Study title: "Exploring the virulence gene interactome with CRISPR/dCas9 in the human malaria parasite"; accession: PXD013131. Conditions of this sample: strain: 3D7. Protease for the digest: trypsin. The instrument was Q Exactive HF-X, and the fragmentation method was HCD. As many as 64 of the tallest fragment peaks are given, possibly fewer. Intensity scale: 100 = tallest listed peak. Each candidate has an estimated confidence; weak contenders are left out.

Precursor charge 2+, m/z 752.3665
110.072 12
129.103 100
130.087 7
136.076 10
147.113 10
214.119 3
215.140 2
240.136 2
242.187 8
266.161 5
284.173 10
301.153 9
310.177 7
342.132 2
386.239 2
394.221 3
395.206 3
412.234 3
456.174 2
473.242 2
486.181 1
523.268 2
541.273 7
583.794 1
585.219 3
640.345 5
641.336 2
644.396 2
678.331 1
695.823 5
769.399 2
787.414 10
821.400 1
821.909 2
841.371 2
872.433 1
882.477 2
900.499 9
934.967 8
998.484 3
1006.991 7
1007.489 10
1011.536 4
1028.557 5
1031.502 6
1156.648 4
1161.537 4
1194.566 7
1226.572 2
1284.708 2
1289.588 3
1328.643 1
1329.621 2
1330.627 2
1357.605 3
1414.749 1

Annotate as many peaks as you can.
mz,ion
147.113,y1 +K
310.177,y2 +Y
473.242,y3 +Y
872.433,y6 +RNE
1161.537,y9 +SAM
1289.588,y10 +Q
695.823,y11 2+ +T
215.140,b2 +LT
1031.502,b9
1194.566,b10 +Y
1357.605,b11 +Y
129.103,y1-H2O
130.087,y1-NH3
136.076,immonium Y

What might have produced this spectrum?
LTQSAMRNEYYK
ID confidence: very high

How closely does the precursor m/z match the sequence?
The calculated m/z equals 752.3667; accordingly, the error equals -0.2 ppm.

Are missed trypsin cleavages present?
The sequence shows 1: after R7.

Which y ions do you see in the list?
y1, y2, y3, y6, y9, y10 and y11.

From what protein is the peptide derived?
Glideosome associated protein with multiple membrane spans 1 (PF3D7_1323700, Q8IE80), residues 258 to 269.